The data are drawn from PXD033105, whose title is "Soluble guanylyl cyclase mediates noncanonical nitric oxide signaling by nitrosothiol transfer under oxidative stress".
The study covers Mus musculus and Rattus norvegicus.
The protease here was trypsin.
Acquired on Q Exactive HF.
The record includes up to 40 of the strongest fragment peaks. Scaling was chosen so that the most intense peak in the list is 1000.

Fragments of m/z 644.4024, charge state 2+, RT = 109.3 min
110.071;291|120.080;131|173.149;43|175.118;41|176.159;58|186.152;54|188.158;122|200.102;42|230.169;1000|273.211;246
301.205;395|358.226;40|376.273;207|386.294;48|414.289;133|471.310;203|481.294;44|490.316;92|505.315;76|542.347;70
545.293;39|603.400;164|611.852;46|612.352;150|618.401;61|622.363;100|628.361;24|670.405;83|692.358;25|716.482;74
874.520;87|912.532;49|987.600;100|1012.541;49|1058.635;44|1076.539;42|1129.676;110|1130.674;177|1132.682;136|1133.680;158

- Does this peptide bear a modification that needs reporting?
  Affirmative: a TMT 6/10/11-plex tag on the N-terminus and a TMT 6/10/11-plex tag on K8.

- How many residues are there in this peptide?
  8 residues.

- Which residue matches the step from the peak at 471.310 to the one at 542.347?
  The spacing of 71.037 matches alanine (A), whose residue mass is 71.037.

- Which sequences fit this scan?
  (tmt)-ALGAQIEK(tmt) (firm)

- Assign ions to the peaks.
  cleaved tag 230.169, a1+ 273.211, b1+ 301.205, y1+ 376.273, a2+ 386.294, b2+ 414.289, b3+ 471.310, y2+ 505.315, b4+ 542.347, y3+ 618.401, b5+ 670.405, y6+ 874.520, b7+ 912.532, y7+ 987.600

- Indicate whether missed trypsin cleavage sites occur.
  Zero.

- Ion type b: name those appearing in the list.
  b1, b2, b3, b4, b5 and b7.

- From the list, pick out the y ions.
  y1, y2, y3, y6 and y7.

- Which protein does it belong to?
  Splicing regulator SDE2 (Sde2, Q8K1J5, Mus musculus), residues 87 to 94; it is shared, with other genes numbering 1.